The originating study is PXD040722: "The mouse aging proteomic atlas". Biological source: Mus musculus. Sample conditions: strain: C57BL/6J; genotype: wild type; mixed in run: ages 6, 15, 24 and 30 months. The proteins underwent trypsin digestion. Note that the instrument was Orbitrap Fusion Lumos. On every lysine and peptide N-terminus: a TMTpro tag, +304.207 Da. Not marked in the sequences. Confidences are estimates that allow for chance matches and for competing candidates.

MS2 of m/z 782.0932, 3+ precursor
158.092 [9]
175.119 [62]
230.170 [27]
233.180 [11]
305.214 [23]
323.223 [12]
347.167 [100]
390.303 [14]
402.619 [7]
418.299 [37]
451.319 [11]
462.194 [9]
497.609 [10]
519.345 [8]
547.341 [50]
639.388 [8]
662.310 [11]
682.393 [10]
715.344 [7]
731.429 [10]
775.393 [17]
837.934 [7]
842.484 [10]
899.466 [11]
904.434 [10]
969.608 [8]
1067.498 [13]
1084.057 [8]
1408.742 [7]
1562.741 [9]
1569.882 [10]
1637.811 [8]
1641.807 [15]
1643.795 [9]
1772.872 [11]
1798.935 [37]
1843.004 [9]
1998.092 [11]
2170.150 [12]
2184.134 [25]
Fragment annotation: 158.092 = y(1)-NH3, 175.119 = y(1), 305.214 = tag ion, 347.167 = y(3), 390.303 = a(1), 418.299 = b(1), 462.194 = y(4), 519.345 = a(2), 547.341 = b(2), 639.388 = b(6)^2+, 662.310 = y(6), 731.429 = b(4), 775.393 = y(7), 899.466 = y(13)^2+, 904.434 = y(8), 1067.498 = y(9), 1569.882 = b(8), 1998.092 = b(12), 2170.150 = b(14)
Matches:
1. LEPSNKYEISIDGDR 0.99
Chemical formula: C90[13C]14H168N22[15N]4O34 | Monoisotopic mass: 2343.2567 Da | Precursor mass error: +0.4 ppm | Explained intensity: 62% | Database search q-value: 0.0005 | Protein's organism: Mus musculus | Order not fixed by the main ion series: P3-S4, N5-K6, S10-I11, G13-D14